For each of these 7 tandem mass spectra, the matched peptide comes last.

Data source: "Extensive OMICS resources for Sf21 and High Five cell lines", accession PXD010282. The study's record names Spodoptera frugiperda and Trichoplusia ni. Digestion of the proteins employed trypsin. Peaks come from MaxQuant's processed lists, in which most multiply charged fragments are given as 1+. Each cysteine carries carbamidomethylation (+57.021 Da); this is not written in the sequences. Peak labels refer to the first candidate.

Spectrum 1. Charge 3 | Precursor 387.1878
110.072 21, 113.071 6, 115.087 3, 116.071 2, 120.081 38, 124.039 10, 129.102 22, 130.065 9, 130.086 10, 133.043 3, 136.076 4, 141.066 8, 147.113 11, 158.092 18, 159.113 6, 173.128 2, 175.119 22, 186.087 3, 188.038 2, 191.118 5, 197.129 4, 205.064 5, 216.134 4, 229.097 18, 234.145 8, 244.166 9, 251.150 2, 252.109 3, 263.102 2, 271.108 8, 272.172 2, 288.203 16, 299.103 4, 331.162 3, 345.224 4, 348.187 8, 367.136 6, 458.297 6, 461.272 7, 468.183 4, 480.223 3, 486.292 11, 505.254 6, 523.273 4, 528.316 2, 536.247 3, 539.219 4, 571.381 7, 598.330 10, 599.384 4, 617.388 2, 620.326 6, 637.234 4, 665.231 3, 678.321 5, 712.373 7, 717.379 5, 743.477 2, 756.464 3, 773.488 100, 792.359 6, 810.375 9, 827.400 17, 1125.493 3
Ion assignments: 147.113 y1 +K | 234.145 y2 +S | 348.187 y3 +N | 461.272 y4 +L | 598.330 y5 +H | 712.373 y6 +N | 827.400 y7 +D | 186.087 b2 +NA | 129.102 y1-H2O | 130.086 y1-NH3 | 216.134 y2-H2O | 331.162 y3-NH3 | 810.375 y7-NH3 | 158.092 a2 | 367.136 int(DNH) | 480.223 int(DNHL) | 110.072 imm H | 120.081 imm F
Suggested sequence: NAFDNHLNSK
Certainty: very strong
Mass error: -0.2 ppm | Neutral mass: 1158.542 Da

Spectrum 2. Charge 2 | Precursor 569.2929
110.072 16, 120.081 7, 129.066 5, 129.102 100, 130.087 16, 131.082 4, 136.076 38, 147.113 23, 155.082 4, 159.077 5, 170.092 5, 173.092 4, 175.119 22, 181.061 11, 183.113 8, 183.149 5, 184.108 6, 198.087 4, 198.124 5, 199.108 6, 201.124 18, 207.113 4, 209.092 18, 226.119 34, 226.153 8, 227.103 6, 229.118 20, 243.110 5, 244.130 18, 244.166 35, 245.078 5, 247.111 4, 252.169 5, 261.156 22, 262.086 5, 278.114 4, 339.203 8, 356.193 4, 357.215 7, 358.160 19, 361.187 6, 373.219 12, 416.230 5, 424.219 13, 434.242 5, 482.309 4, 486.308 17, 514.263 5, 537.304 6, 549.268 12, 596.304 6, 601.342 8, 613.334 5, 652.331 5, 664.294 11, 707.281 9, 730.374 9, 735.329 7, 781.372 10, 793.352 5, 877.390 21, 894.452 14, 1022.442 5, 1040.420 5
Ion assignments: 147.113 y1 +K | 261.156 y2 +N | 424.219 y3 +Y | 537.304 y4 +I | 652.331 y5 +D | 781.372 y6 +E | 894.452 y7 +L | 244.130 b2 +DK | 357.215 b3 +L | 129.102 y1-H2O | 130.087 y1-NH3 | 226.119 b2-H2O | 227.103 b2-NH3 | 339.203 b3-H2O | 358.160 int(LED) | 136.076 imm Y
Suggested sequence: DKLEDIYNK
Certainty: very strong
Mass error: -0.1 ppm | Neutral mass: 1136.571 Da

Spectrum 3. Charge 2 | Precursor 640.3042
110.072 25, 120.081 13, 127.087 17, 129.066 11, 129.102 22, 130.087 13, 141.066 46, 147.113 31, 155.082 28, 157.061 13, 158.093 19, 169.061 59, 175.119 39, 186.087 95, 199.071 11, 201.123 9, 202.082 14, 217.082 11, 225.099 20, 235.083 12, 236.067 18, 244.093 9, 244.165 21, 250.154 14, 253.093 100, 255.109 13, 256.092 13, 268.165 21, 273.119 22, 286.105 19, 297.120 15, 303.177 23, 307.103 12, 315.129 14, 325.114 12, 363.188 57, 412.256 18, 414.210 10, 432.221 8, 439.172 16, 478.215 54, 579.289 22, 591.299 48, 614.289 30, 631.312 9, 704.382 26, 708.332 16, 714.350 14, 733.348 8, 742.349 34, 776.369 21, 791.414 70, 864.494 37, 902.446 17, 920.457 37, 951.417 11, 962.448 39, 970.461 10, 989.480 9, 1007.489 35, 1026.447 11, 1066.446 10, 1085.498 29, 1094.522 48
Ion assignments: 147.113 y1 +K | 363.188 y3 +SE | 478.215 y4 +D | 591.299 y5 +L | 704.382 y6 +L | 791.414 y7 +S | 920.457 y8 +E | 1007.489 y9 +S | 1094.522 y10 +S | 186.087 b2 +AN | 273.119 b3 +S | 129.102 y1-H2O | 130.087 y1-NH3 | 902.446 y8-H2O | 989.480 y9-H2O | 169.061 b2-NH3 | 255.109 b3-H2O | 256.092 b3-NH3 | 158.093 a2 | 199.071 int(SE-H2O) | 201.123 int(SL) | 202.082 int(NS) | 217.082 int(SE)
Suggested sequence: ANSSESLLDSEK
Certainty: very strong
Mass error: -0.1 ppm | Neutral mass: 1278.594 Da

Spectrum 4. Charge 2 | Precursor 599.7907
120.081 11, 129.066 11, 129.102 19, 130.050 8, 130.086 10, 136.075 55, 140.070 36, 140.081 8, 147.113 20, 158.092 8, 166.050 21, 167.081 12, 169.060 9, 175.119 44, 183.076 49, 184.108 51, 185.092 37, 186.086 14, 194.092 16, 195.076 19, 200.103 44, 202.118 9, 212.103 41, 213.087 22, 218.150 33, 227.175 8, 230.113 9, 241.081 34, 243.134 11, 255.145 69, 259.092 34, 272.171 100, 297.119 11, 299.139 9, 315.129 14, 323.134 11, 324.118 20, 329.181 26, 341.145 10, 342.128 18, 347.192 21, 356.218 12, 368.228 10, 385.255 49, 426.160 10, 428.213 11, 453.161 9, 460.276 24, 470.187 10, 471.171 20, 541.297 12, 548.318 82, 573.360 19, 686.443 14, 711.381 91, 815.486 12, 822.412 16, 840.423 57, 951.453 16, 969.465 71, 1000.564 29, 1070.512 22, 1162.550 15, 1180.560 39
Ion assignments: 175.119 y1 +R | 272.171 y2 +P | 385.255 y3 +L | 548.318 y4 +Y | 711.381 y5 +Y | 840.423 y6 +E | 969.465 y7 +E | 1070.512 y8 +T | 230.113 b2 +QT | 158.092 y1-NH3 | 255.145 y2-NH3 | 368.228 y3-NH3 | 822.412 y6-H2O | 951.453 y7-H2O | 212.103 b2-H2O | 213.087 b2-NH3 | 341.145 b3-H2O | 342.128 b3-NH3 | 470.187 b4-H2O | 471.171 b4-NH3 | 202.118 a2 | 241.081 int(EE-H2O) | 259.092 int(EE) | 136.075 imm Y
Suggested sequence: QTEEYYLPR
Certainty: very strong
Mass error: +0.2 ppm | Neutral mass: 1197.567 Da

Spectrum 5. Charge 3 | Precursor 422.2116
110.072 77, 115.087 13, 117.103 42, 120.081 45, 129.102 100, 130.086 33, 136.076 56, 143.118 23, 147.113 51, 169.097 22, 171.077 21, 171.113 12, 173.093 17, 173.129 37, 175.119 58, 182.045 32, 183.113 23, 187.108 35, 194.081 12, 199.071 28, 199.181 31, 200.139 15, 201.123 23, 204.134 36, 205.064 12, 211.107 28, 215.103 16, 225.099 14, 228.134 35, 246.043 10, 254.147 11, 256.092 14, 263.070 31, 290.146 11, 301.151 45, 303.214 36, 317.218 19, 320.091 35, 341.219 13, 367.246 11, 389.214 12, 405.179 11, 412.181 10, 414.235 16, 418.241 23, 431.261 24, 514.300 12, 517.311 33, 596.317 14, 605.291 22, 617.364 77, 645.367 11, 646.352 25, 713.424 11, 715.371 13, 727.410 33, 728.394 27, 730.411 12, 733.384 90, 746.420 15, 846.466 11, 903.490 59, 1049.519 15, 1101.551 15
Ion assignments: 147.113 y1 +K | 303.214 y2 +R | 418.241 y3 +D | 517.311 y4 +V | 646.352 y5 +E | 733.384 y6 +S | 846.466 y7 +L | 903.490 y8 +G | 215.103 b2 +VD | 129.102 y1-H2O | 130.086 y1-NH3 | 715.371 y6-H2O | 1101.551 y10-CH4SO | 187.108 a2 | 320.091 int(DM(+15.99)G) | 405.179 int(M(+15.99)GLS)
Suggested sequence: VDM(+15.99)GLSEVDRK
Certainty: very strong
Mass error: +0.1 ppm | Neutral mass: 1263.613 Da

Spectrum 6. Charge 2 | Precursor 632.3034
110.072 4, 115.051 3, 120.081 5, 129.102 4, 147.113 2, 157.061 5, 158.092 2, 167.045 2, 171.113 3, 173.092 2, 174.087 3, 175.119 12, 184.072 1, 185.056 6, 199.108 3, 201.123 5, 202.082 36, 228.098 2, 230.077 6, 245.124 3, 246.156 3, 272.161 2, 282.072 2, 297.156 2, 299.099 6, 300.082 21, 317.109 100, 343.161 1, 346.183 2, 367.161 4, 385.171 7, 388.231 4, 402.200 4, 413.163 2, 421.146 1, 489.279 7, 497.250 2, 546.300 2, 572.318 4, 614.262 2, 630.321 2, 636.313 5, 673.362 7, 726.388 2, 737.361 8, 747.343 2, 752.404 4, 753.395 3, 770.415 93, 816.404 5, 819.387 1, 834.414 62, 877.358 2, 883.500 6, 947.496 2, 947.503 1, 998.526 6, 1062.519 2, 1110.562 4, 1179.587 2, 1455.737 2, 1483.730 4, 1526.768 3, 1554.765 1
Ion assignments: 175.119 y1 +R | 246.156 y2 +A | 388.231 y4 +AA | 489.279 y5 +T | 636.313 y6 +M(+15.99) | 737.361 y7 +T | 834.414 y8 +P | 947.496 y9 +L | 1062.519 y10 +D | 202.082 b2 +SN | 317.109 b3 +D | 158.092 y1-NH3 | 572.318 y6-CH4SO | 673.362 y7-CH4SO | 770.415 y8-CH4SO | 816.404 y8-H2O | 883.500 y9-CH4SO | 998.526 y10-CH4SO | 184.072 b2-H2O | 185.056 b2-NH3 | 299.099 b3-H2O | 300.082 b3-NH3 | 413.163 b4-NH3 | 174.087 a2 | 171.113 int(PT-CO) | 173.092 int(TA) | 199.108 int(PT) | 230.077 int(ND) | 343.161 int(NDL)
Suggested sequence: SNDLPTM(+15.99)TAAAR
Certainty: very strong
Mass error: -0.2 ppm | From protein: Importin subunit alpha (LOC118280503, A0A2H1VR97) | Protein's organism: Spodoptera frugiperda | Neutral mass: 1262.592 Da

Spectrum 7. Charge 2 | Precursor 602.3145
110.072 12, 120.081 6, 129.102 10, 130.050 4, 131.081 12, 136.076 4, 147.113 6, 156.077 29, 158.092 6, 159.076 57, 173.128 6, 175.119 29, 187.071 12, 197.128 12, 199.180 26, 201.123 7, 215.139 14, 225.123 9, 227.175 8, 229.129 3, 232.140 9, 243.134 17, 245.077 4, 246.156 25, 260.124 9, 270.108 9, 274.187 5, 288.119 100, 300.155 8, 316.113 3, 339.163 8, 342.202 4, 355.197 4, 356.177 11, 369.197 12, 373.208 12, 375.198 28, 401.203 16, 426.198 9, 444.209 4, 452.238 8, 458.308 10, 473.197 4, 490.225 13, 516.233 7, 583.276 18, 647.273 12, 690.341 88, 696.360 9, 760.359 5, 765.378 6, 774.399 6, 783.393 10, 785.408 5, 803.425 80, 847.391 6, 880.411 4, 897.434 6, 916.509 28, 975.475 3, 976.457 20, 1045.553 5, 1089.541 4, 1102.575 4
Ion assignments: 175.119 y1 +R | 246.156 y2 +A | 375.198 y3 +E | 490.225 y4 +D | 690.341 y6 +SI | 803.425 y7 +I | 916.509 y8 +I | 1045.553 y9 +E | 1102.575 y10 +G | 159.076 b2 +TG | 288.119 b3 +E | 401.203 b4 +I | 158.092 y1-NH3 | 229.129 y2-NH3 | 473.197 y4-NH3 | 785.408 y7-H2O | 270.108 b3-H2O | 131.081 a2 | 260.124 a3 | 373.208 a4 | 173.128 int(IS-CO) | 187.071 int(GE) | 199.180 int(II-CO) | 201.123 int(IS) | 215.139 int(EI-CO) | 225.123 int(EI-H2O) | 227.175 int(II) | 243.134 int(EI) | 245.077 int(DE) | 300.155 int(GEI) | 316.113 int(DEA)
Suggested sequence: TGEIISIDEAR
Certainty: very strong
Mass error: +0.1 ppm | Neutral mass: 1202.614 Da